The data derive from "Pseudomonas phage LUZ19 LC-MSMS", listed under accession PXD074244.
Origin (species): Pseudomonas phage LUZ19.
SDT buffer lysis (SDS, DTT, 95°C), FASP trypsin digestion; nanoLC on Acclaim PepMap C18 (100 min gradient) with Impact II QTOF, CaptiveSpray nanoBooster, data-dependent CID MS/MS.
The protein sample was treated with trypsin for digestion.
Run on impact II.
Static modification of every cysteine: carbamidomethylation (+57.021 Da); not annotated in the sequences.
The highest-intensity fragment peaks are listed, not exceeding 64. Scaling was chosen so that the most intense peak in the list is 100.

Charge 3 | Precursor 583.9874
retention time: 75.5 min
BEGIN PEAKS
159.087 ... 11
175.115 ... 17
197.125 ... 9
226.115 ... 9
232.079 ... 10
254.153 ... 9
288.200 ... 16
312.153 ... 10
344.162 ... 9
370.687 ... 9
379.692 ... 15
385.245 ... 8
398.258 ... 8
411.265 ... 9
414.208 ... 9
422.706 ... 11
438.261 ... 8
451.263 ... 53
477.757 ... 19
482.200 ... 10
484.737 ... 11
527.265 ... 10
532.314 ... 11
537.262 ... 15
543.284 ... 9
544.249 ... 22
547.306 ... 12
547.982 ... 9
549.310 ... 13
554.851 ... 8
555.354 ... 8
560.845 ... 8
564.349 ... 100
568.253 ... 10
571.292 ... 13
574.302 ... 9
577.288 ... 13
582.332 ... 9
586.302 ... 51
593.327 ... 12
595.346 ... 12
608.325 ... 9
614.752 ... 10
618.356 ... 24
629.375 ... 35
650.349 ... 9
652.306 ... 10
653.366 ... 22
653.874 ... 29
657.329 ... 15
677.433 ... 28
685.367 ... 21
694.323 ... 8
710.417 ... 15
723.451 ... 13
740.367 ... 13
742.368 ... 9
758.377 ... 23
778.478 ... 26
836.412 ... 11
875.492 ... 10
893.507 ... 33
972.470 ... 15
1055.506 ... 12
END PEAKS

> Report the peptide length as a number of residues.
14 residues long.

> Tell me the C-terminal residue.
R = arginine.

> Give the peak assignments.
- y4, 564.349
- y3, 451.263
- y7, 893.507
- y5, 677.433
- y6, 778.478
- b6, 758.377
- b4, 544.249
- y1, 175.115
- y2, 288.200
- b5, 657.329
- b9^2, 537.262
- b6^2, 379.692
- b8, 972.470
- b6-H2O, 740.367
- y9^2, 547.306
- y10-NH3^2, 595.346
- b9-H2O, 1055.506
- y7-H2O, 875.492
- b6-H2O^2, 370.687
- internal-WNL, 414.208
- b11^2, 650.349
- b2-H2O, 226.115

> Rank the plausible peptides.
DKWNLTVDTLLYLR (99%)